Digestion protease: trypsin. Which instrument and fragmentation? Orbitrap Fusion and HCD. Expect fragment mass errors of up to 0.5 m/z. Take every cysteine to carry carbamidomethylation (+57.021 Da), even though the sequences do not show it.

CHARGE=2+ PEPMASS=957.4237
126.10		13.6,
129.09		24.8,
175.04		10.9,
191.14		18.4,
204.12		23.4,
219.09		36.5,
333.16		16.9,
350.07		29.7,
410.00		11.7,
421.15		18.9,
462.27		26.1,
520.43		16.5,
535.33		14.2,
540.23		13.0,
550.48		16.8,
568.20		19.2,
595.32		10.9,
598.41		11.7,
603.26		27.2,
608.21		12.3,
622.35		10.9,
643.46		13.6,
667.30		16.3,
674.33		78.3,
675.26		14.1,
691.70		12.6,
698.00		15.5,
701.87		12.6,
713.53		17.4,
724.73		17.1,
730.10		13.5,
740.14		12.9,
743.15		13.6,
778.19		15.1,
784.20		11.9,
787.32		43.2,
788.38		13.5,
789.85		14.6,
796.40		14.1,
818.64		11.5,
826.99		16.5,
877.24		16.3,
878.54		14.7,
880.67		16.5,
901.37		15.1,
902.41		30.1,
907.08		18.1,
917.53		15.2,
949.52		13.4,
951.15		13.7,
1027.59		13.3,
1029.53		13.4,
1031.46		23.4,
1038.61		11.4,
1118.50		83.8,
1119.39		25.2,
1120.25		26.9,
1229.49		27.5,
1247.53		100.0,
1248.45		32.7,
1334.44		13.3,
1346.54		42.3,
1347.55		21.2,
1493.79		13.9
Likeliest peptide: AFSDFVESEDLPDESAR
Match probability: 99%
Calculated mass: 1912.8327 Da
Precursor neutral mass: 1912.833 Da
Order taken from the database: A1-F2, S3-D4, P12-D13, S15-A16
Peak annotations:
| m/z | ion |
|---|---|
| 175.04 | y1+ |
| 333.16 | y3+ |
| 462.27 | y4+ |
| 674.33 | y6+ |
| 787.32 | y7+ |
| 902.41 | y8+ |
| 1031.46 | y9+ |
| 1118.50 | y10+ |
| 1247.53 | y11+ |
| 1346.54 | y12+ |
| 1493.79 | y13+ |
| 219.09 | b2+ |
| 421.15 | b4+ |
| 568.20 | b5+ |
| 667.30 | b6+ |
| 796.40 | b7+ |
| 1229.49 | y11-H2O+ |
| 191.14 | a2+ |
| 540.23 | a5+ |
| 675.26 | y6+ isotope |
| 788.38 | y7+ isotope |
| 1119.39 | y10+ isotope |
| 1248.45 | y11+ isotope |
| 1347.55 | y12+ isotope |